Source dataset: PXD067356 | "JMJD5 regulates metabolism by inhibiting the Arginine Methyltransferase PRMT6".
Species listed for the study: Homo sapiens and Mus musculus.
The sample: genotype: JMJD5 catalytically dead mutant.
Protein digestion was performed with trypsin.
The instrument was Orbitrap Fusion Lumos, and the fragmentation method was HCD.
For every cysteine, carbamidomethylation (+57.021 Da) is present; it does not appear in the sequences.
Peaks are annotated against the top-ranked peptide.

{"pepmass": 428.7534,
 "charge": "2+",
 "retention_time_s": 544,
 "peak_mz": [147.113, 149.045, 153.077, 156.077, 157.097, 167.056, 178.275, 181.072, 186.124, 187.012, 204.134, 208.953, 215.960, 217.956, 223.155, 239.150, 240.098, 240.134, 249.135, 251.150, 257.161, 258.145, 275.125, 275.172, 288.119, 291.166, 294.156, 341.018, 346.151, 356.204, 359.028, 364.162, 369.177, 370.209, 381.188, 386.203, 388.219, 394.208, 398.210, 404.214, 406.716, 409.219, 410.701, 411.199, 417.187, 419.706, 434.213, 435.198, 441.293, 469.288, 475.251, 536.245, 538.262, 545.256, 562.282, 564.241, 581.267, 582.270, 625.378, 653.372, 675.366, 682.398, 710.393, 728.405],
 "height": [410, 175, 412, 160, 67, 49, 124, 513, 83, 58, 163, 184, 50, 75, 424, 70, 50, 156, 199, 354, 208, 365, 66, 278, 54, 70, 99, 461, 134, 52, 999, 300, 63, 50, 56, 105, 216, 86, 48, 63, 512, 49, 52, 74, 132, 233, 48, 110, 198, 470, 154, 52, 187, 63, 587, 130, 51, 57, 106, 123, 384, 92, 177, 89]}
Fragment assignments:
147.113	y1
204.134	y2
291.166	y3
388.219	y4
356.204	b4
469.288	b5
653.372	b7
710.393	b8
186.124	y2-H2O
370.209	y4-H2O
441.293	a5
625.378	a7
682.398	a8
Putative peptide: ARGAIPSGK - 99%
PTMs: none
Intensity explained: 19%
Protein: Transcriptional-regulating factor 1 (TRERF1, Q96PN7)
Residues: 1046-1054
Taxon: Homo sapiens
Neutral mass: 855.492 Da